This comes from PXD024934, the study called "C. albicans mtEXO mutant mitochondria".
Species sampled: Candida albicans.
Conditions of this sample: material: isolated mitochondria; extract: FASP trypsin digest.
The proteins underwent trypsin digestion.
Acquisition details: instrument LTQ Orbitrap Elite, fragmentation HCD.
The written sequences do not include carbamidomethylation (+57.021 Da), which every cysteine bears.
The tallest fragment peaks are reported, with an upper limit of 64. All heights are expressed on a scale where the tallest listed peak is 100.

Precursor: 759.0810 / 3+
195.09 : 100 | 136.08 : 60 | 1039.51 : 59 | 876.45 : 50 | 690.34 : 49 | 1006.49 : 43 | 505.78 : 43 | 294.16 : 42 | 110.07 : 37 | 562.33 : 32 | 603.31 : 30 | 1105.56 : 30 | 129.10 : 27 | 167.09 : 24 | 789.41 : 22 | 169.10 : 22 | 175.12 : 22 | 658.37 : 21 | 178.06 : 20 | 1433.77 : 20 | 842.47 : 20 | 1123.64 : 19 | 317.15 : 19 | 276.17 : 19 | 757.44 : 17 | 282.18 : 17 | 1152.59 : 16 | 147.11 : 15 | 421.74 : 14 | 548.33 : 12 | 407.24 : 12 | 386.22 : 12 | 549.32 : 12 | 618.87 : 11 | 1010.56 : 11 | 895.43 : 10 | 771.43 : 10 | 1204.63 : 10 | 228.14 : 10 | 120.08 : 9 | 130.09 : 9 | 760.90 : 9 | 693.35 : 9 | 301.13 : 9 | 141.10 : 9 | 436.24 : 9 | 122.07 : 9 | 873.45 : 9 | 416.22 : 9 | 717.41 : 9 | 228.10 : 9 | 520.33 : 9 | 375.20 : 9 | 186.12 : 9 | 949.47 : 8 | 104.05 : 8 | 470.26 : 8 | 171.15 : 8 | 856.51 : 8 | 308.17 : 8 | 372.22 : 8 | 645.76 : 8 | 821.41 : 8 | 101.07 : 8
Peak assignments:
175.12	y1 +R
276.17	y2 +T
603.31	y5 +PTE
690.34	y6 +S
789.41	y7 +V
876.45	y8 +S
1039.51	y9 +Y
1152.59	y10 +I
1433.77	y13 +PAL
195.09	b2 +GH
294.16	b3 +V
407.24	b4 +L
520.33	b5 +L
771.43	b8 +GGH
386.22	b8^2
842.47	b9 +A
421.74	b9^2
470.26	b10^2 +P
1010.56	b11 +A
505.78	b11^2
1123.64	b12 +L
562.33	b12^2
618.87	b13^2 +I
167.09	a2
141.10	AP-CO internal
169.10	AP internal
228.14	LGG internal
282.18	PAL internal
110.07	Imm-H
136.08	Imm-Y
Proposed sequence: GHVLLGGHAPALIYSVSPTETR
ID confidence: 0.99
Runners-up: none
PTMs: none; Calculated mass: 2274.2121 Da; Mass error: +4.0 ppm; Intensity explained: 66%; Bonds covered: 16 of 21; Protein match: Squalene epoxidase ERG1 (ERG1, Q92206); Location: 238-259; Taxon: Candida albicans; Observed mass: 2274.221 Da; Order taken from the database: G1-H2, G6-H8, P18-E20